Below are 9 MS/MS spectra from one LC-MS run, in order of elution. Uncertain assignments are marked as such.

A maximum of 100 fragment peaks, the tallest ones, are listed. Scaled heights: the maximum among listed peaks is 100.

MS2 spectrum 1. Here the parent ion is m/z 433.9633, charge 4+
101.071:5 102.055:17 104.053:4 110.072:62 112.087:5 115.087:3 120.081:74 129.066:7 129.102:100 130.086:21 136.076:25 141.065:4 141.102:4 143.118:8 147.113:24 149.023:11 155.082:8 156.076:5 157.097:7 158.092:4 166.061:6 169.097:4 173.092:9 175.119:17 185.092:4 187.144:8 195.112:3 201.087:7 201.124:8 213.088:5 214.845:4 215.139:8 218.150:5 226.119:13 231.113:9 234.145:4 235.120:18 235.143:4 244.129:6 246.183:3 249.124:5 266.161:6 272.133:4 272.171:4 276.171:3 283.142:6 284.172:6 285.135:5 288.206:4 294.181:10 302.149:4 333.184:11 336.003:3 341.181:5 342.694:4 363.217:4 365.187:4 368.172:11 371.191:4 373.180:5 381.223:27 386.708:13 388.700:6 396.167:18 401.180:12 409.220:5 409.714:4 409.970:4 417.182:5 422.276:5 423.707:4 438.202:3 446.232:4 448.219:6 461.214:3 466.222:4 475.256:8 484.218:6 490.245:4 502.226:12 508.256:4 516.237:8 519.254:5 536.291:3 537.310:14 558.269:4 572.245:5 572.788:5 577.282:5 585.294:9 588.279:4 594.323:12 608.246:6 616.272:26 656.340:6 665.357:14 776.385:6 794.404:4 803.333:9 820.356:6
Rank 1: EFHPDKNAEAGDKFK [confident]
PTMs: none; Monoisotopic mass: 1731.8216 Da; Backbone bonds with an ion: 7 of 14; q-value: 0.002; Protein: Uncharacterized protein (DPMN_175636, A0A9D4IHF7); Residues: 31-45; Observed mass: 1731.824 Da; Stretches of unproven order: E1-K6, N7-A8, G11-D12
What each peak is: 147.113 (y1); 294.181 (y2); 422.276 (y3); 594.323 (y5); 665.357 (y6); 333.184 (y6 2+); 794.404 (y7); 490.245 (y9 2+); 129.102 (y1-H2O); 130.086 (y1-NH3); 276.171 (y2-H2O); 388.700 (y7-H2O 2+); 396.167 (b3-H2O); 608.246 (b5-H2O); 461.214 (b8-H2O 2+); 102.055 (a1); 249.124 (a2); 341.181 (internal-PDK); 448.219 (internal-GDKF); 110.072 (immonium H); 120.081 (immonium F)

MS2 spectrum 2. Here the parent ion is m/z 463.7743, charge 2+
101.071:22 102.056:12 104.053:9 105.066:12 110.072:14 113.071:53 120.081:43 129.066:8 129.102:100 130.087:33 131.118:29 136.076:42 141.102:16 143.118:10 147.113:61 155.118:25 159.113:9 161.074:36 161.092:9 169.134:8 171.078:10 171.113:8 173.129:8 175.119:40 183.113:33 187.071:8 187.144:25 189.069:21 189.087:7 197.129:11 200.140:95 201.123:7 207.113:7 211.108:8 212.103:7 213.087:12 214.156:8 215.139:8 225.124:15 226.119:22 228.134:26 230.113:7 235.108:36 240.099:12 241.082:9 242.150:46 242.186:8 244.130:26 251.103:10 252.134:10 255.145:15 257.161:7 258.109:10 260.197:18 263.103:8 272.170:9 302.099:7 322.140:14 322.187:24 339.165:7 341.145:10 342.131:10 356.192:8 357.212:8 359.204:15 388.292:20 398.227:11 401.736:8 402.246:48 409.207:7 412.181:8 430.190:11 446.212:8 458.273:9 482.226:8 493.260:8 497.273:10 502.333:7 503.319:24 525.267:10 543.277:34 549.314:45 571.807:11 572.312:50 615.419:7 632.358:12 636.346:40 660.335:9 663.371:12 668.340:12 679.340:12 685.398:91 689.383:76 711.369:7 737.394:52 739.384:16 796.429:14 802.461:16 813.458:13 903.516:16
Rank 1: IQINVSPR [confident]
PTMs: none; Monoisotopic mass: 925.5345 Da; Backbone bonds with an ion: 7 of 7; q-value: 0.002; Protein: Fe2OG dioxygenase domain-containing protein (DPMN_059974, A0A9D4C526); Residues: 415-422; Observed mass: 925.534 Da; Stretches of unproven order: none
What each peak is: 175.119 (y1); 272.170 (y2); 359.204 (y3); 458.273 (y4); 572.312 (y5); 685.398 (y6); 813.458 (y7); 242.150 (b2); 255.145 (y2-NH3); 796.429 (y7-NH3); 398.227 (y7-H2O 2+); 225.124 (b2-NH3); 214.156 (a2); 101.071 (immonium Q)
Likely co-fragmented peptide: NLQETLGEDKIK (3+, m/z 463.25): 147.113 (y1); 228.134 (b2); 260.197 (y2); 356.192 (b3); 388.292 (y3); 503.319 (y4); 632.358 (y5); 689.383 (y6); 903.516 (y8)

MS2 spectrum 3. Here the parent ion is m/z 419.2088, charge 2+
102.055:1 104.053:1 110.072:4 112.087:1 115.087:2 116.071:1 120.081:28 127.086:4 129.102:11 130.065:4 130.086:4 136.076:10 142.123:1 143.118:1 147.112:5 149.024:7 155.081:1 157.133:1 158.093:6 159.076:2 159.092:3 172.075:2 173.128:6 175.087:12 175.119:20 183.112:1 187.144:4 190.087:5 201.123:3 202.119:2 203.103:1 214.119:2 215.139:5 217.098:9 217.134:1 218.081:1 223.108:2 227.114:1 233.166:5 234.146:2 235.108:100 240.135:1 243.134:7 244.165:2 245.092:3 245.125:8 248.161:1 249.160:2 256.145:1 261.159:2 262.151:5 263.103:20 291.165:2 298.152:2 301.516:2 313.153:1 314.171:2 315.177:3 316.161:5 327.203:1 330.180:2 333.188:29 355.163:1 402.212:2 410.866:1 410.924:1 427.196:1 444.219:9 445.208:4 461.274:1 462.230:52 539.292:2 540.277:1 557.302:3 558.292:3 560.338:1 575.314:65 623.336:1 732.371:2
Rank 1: DFLEASR [fairly confident]
PTMs: none; Monoisotopic mass: 836.4028 Da; Backbone bonds with an ion: 5 of 6; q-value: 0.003; Observed mass: 836.403 Da; Stretches of unproven order: D1-F2
What each peak is: 175.119 (y1); 262.151 (y2); 333.188 (y3); 462.230 (y4); 575.314 (y5); 263.103 (b2); 158.093 (y1-NH3); 245.125 (y2-NH3); 315.177 (y3-H2O); 316.161 (y3-NH3); 444.219 (y4-H2O); 445.208 (y4-NH3); 223.108 (y4-NH3 2+); 557.302 (y5-H2O); 558.292 (y5-NH3); 245.092 (b2-H2O); 235.108 (a2); 159.076 (internal-AS); 215.139 (internal-LE-CO); 233.166 (internal-FL-CO); 243.134 (internal-LE); 261.159 (internal-FL); 314.171 (internal-LEA); 102.055 (immonium E); 112.087 (immonium R-NH3); 120.081 (immonium F)

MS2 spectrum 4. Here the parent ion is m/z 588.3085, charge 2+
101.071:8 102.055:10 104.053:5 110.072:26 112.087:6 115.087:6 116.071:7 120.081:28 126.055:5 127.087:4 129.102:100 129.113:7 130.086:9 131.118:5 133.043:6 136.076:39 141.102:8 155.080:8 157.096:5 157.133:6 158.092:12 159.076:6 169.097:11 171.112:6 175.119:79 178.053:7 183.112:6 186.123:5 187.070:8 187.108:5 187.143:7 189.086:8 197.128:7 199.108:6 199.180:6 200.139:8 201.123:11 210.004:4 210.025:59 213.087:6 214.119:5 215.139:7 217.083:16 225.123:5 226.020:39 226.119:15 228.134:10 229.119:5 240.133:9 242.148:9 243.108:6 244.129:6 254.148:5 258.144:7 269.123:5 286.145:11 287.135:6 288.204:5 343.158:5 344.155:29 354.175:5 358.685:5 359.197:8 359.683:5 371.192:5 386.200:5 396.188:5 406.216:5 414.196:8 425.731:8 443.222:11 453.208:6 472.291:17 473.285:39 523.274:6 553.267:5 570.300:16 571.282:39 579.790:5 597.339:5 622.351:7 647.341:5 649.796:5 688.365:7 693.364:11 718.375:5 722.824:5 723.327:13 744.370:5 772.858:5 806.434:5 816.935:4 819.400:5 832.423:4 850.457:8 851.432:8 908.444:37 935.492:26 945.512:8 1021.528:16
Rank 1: no reliable match
Observed mass: 1174.602 Da

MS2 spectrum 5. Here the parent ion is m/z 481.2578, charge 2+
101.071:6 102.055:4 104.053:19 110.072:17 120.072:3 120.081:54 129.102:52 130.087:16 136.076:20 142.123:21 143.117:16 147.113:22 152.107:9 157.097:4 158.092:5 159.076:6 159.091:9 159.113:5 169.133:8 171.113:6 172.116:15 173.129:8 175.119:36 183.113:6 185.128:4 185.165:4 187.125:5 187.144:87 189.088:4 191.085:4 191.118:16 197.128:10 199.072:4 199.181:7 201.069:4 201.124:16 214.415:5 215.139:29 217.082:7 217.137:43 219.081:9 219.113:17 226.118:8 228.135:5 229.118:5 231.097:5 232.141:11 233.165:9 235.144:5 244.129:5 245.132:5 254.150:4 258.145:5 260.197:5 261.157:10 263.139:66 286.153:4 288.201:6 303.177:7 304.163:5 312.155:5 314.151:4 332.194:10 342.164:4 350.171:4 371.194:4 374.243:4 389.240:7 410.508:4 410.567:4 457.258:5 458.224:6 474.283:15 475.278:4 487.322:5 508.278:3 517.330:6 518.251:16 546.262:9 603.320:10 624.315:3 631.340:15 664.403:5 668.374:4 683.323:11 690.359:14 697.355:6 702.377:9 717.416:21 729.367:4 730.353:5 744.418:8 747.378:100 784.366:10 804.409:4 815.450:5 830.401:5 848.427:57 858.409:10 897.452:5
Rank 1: LTGSEWLR [confident]
PTMs: none; Monoisotopic mass: 960.5029 Da; Backbone bonds with an ion: 7 of 7; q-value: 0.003; Protein: CDGSH iron-sulfur domain-containing protein 2 homologue (DPMN_024054, A0A9D4LNE3); Residues: 31-38; Observed mass: 960.501 Da; Stretches of unproven order: none
What each peak is: 175.119 (y1); 288.201 (y2); 474.283 (y3); 603.320 (y4); 690.359 (y5); 747.378 (y6); 848.427 (y7); 215.139 (b2); 158.092 (y1-NH3); 457.258 (y3-NH3); 729.367 (y6-H2O); 730.353 (y6-NH3); 197.128 (b2-H2O); 254.150 (b3-H2O); 187.144 (a2); 102.055 (immonium E); 159.091 (immonium W)

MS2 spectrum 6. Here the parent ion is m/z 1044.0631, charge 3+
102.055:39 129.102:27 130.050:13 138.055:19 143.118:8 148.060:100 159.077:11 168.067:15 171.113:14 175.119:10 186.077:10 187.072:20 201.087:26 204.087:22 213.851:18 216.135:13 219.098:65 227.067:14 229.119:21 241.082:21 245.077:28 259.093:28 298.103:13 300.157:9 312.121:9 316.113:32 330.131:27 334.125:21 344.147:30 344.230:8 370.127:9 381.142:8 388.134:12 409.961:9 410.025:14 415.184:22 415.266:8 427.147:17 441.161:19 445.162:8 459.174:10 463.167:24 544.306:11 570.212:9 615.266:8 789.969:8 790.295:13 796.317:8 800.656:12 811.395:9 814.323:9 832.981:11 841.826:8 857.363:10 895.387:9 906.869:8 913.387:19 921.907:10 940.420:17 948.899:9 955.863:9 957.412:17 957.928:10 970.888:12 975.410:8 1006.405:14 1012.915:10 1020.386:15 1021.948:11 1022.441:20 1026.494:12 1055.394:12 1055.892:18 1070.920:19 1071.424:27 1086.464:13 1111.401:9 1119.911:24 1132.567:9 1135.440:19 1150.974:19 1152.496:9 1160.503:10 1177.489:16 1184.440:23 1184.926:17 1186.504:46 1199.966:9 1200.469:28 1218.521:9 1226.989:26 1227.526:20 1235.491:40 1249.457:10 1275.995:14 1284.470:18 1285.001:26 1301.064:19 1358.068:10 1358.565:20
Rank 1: no reliable match
Observed mass: 3129.167 Da

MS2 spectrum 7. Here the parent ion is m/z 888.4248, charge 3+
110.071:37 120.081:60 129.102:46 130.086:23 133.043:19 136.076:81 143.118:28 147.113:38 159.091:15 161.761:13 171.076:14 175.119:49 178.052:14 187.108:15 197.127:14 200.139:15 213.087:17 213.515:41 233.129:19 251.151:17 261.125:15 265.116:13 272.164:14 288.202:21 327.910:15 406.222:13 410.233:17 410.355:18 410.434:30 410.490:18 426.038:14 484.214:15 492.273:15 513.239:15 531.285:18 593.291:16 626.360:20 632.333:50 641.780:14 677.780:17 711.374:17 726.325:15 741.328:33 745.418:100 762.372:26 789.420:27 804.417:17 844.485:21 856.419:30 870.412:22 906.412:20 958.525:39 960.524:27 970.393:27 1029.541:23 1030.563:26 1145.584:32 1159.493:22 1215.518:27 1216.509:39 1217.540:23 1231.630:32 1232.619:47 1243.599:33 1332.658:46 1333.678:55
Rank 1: unknown
Observed mass: 2662.253 Da
A peptide near this m/z would explain some peaks: LHEDM(+15.99)VC(+57.02)SVAGITSDANVLTNELR (3+, m/z 887.43): 175.119 (y1); 251.151 (b2); 288.202 (y2); 531.285 (y4); 632.333 (y5); 741.328 (b6); 745.418 (y6); 844.485 (y7); 1215.518 (b11); 1231.630 (y11)

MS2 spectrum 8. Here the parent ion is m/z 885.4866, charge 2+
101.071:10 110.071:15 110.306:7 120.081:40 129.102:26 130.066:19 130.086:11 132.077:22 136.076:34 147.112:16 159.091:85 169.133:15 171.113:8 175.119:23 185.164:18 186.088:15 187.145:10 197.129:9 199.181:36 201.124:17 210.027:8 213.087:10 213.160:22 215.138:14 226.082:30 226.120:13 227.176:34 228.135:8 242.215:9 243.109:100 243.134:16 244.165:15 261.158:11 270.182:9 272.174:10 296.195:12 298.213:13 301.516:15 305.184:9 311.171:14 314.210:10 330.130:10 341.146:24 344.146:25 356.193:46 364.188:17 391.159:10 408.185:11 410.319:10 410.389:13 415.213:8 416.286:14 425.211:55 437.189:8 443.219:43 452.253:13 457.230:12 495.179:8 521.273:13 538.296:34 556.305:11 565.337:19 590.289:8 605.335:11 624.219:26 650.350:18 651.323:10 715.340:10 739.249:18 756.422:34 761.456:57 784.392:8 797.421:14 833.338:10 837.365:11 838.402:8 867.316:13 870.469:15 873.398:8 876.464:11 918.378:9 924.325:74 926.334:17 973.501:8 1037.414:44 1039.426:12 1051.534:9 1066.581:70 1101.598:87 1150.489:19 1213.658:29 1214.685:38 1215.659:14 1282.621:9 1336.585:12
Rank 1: NQISIIPQDPVLFTGK [fairly confident]
PTMs: none; Monoisotopic mass: 1768.9723 Da; Backbone bonds with an ion: 10 of 15; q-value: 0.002; Observed mass: 1768.959 Da; Stretches of unproven order: N1-Q2, P7-D9, P10-V11, T14-G15
What each peak is: 147.112 (y1); 305.184 (y3); 452.253 (y4); 565.337 (y5); 761.456 (y7); 1101.598 (y10); 1214.685 (y11); 243.109 (b2); 356.193 (b3); 443.219 (b4); 556.305 (b5); 129.102 (y1-H2O); 130.086 (y1-NH3); 226.082 (b2-NH3); 425.211 (b4-H2O); 538.296 (b5-H2O); 296.195 (internal-ISI-H2O); 314.210 (internal-ISI); 341.146 (internal-PQD); 650.350 (internal-PQDPVL); 101.071 (immonium Q); 120.081 (immonium F)
Likely co-fragmented peptide: ILAWSEGESTNQWLIGQDEC(+57.02)C(+57.02)R (3+, m/z 884.73): 175.119 (y1); 227.176 (b2); 298.213 (b3); 495.179 (y3); 739.249 (y5); 867.316 (y6); 924.325 (y7); 1037.414 (y8); 1336.585 (y10)

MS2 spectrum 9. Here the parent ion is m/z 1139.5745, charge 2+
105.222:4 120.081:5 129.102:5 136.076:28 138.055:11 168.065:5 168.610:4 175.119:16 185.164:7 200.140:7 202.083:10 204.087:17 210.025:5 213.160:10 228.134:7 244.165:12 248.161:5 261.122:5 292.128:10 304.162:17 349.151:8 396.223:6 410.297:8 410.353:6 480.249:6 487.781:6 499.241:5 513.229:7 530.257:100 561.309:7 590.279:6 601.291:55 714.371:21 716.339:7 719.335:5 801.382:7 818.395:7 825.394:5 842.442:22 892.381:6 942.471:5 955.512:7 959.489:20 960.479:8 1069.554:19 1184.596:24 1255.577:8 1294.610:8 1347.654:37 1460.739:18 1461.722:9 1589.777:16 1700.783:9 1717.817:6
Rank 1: unassigned
Observed mass: 2277.134 Da

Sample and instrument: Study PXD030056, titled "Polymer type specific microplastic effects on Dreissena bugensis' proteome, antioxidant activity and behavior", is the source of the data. The specimen is from Dreissena rostriformis bugensis. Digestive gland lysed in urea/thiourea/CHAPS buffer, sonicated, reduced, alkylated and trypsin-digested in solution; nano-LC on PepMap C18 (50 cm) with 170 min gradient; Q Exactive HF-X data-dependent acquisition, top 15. Experimental condition: material: digestive gland. Proteolytic enzyme: trypsin. Instrument | Q Exactive HF-X.